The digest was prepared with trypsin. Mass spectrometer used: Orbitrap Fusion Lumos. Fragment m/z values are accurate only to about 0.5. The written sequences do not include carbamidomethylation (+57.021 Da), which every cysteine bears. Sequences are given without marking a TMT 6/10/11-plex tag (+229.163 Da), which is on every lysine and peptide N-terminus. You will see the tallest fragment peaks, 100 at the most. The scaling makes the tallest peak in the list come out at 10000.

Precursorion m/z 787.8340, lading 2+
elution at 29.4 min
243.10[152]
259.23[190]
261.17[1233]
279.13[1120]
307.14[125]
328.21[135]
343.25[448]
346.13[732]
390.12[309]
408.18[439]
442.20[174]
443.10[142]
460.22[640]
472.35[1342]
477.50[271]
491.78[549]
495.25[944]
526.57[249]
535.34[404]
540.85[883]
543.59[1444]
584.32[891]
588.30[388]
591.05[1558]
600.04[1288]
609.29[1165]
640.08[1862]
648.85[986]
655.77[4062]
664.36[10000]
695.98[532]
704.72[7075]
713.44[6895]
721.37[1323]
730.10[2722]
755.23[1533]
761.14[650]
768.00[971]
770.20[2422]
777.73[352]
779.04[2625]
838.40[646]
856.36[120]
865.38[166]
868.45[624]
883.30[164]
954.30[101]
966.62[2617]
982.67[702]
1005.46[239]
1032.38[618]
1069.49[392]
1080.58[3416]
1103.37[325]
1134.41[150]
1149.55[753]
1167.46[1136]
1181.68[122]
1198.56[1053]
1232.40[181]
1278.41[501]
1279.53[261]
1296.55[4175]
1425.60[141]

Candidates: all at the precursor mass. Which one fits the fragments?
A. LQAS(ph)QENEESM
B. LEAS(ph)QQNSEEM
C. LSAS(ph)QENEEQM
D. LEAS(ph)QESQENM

Answer B: LEAS(ph)QQNSEEM.

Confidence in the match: secure
Matched peaks:
mz,ion
279.13,y2
408.18,y3
495.25,y4
609.29,y5
1032.38,y8
1103.37,y9
343.25,b1
472.35,b2
543.59,b3
838.40,b5
966.62,b6
1080.58,b7
1167.46,b8
1296.55,b9
1425.60,b10
261.17,y2-H2O
390.12,y3-H2O
1005.46,y9-H3PO4
1134.41,y10-H3PO4
868.45,b6-H3PO4
982.67,b7-H3PO4
1069.49,b8-H3PO4
1149.55,b8-H2O
1198.56,b9-H3PO4
664.36,b10-H3PO4++
779.04,precursor-H2O++